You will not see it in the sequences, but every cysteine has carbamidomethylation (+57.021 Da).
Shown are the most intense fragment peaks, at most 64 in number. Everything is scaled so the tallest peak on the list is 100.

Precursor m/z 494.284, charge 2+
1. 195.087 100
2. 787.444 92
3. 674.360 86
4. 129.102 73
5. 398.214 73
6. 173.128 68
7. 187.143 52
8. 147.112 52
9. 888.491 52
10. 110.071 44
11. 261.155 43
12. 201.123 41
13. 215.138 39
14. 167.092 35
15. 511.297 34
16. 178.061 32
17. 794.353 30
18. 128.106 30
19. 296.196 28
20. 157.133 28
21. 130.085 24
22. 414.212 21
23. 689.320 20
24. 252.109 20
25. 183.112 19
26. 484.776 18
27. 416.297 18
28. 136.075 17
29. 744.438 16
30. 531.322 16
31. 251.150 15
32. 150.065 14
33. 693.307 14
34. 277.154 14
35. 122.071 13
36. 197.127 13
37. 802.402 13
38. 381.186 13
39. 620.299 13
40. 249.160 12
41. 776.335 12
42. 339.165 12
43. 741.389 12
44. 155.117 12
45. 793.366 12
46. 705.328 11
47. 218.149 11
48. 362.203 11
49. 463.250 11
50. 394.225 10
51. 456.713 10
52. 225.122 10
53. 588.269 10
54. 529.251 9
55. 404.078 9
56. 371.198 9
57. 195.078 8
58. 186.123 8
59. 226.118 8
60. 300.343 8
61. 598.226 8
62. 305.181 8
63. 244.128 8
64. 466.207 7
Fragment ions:
  110.07 Imm-H
  129.10 y_1-18
  130.09 y_1-17
  136.08 Imm-Y
  147.11 y_1
  173.13 a_2
  183.11 b_2-18
  187.14 int(TL-28)
  197.13 int(TL-18)
  201.12 b_2
  215.14 int(TL)
  244.13 y_2-17
  249.16 int(LY-28)
  251.15 int(LH)
  252.11 int(HN)
  261.16 y_2
  277.15 int(LY)
  296.20 b_3-18
  381.19 y_3-17
  394.23 y_6(2+)
  398.21 y_3
  414.21 int(YLH)
  511.30 y_4
  674.36 y_5
  787.44 y_6
  888.49 y_7
Assignment: VTLYLHNK
ID confidence: firm
Not ruled out: nothing close
Modified residues: none
Explained intensity: 61%
Backbone bonds with an ion: 7 of 7
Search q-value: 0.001
Species: Flavobacterium johnsoniae
Residues the ladder does not order: none

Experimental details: Source organism: Flavobacterium johnsoniae UW101. Experimental condition: strain: UW101; extract: SDS-PAGE gel bands, trypsin digest. The protein sample was treated with trypsin for digestion. MS used: Orbitrap Fusion Lumos.